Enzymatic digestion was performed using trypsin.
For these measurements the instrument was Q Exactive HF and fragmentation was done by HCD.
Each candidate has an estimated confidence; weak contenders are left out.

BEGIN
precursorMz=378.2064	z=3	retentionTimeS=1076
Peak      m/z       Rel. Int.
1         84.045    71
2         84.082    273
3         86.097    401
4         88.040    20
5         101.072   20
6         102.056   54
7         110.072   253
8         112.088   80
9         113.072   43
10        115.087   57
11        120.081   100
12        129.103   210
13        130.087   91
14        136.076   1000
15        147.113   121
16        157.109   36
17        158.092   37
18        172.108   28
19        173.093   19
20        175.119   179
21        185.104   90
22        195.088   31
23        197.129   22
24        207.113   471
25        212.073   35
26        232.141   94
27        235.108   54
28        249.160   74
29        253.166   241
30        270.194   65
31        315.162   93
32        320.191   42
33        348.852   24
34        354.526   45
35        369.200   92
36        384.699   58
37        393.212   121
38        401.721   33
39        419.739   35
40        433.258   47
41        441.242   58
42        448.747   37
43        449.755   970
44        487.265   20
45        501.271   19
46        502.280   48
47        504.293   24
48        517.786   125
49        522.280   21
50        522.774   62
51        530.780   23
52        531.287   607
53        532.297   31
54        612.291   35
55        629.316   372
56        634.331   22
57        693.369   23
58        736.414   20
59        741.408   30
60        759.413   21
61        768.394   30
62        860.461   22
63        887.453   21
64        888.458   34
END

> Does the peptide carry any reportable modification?
No, nothing to report.

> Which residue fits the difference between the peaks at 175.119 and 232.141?
With a residue mass of 57.021, glycine (G) matches the gap of 57.022.

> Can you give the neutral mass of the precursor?
It comes to 1131.597 Da, via (m/z − 1.00728) × 3.

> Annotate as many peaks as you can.
y1	175.119
y2	232.141
y3	369.200
y3++	185.104
y5	629.316
y5++	315.162
y6++	393.212
y7++	449.755
y8++	531.287
y8+++	354.526
b2	235.108
b4	504.293
y1-H2O	157.109
y1-NH3	158.092
y5-NH3	612.291
y6-NH3	768.394
y6-NH3++	384.699
y7-NH3++	441.242
y8-NH3++	522.774
b4-NH3	487.265
a2	207.113
HG internal	195.088
LR internal	270.194
YLR internal	433.258
L/I immonium	86.097
H immonium	110.072
R-NH3 immonium	112.088
Y immonium	136.076

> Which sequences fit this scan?
AYLRPYHGR (0.99)